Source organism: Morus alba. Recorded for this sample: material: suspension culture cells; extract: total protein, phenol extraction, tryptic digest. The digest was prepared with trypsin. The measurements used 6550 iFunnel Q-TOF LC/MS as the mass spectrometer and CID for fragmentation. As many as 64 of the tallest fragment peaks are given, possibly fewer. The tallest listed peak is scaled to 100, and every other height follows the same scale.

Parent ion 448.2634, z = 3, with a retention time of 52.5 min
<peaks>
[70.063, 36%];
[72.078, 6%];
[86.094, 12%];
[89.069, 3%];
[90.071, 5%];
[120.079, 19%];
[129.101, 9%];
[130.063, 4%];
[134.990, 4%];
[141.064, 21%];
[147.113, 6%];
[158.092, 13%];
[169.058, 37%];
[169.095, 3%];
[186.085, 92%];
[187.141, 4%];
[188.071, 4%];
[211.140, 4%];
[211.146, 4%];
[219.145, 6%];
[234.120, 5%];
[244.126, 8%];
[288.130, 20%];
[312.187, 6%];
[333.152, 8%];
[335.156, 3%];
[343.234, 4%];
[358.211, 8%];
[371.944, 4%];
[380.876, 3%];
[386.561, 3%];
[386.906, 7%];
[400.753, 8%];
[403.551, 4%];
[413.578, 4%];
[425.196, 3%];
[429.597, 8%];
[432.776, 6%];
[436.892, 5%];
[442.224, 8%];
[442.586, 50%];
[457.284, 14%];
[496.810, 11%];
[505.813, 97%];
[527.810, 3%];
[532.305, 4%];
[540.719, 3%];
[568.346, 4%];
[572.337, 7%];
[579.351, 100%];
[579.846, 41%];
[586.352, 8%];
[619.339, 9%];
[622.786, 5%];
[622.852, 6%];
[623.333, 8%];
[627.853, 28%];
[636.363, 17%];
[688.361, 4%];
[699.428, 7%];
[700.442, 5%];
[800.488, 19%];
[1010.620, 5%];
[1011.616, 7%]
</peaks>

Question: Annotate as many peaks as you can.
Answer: 147.113 y1 +K; 343.234 y3 +PV; 586.352 y5 +DK; 699.428 y6 +L; 800.488 y7 +T; 400.753 y7^2+; 457.284 y8^2+ +L; 1010.620 y9 +P; 505.813 y9^2+; 579.351 y10^2+ +F; 636.363 y11^2+ +N; 186.085 b2 +AN; 333.152 b3 +F; 129.101 y1-H2O; 568.346 y5-H2O; 496.810 y9-H2O^2+; 627.853 y11-NH3^2+; 169.058 b2-NH3; 158.092 a2; 442.586 precursor-NH3^3+; 244.126 int DK; 312.187 int PLT; 358.211 int FPL; 70.063 P immonium; 72.078 V immonium; 86.094 L/I immonium; 120.079 F immonium

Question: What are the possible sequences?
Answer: ANFPLTLDKPVK
Match confidence: 0.99
Close rivals: nothing close

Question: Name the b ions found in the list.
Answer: b2 and b3.